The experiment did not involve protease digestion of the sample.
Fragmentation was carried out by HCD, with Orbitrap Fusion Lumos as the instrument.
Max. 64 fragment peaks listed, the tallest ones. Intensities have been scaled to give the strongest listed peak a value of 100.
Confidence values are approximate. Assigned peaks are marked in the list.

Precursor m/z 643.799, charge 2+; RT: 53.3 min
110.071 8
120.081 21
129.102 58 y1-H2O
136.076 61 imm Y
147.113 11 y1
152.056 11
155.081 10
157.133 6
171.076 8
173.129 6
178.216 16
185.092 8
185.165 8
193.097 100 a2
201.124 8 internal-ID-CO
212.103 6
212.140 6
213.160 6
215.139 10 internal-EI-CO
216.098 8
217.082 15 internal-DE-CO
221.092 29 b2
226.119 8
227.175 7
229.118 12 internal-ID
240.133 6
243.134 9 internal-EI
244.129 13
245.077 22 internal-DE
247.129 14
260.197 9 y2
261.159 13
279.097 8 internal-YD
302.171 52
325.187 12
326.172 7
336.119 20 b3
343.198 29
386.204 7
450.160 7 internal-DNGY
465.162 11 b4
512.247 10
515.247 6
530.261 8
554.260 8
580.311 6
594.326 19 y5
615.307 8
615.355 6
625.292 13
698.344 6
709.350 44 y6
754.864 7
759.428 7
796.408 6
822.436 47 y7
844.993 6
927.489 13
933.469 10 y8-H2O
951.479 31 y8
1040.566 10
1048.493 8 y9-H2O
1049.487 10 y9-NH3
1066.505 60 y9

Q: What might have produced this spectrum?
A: GYDEIDNGYLK
Assignment confidence: high

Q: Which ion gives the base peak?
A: The peak at m/z 193.097 comes from a2, that is, the first 2 residues (GY), charge 1+, minus CO.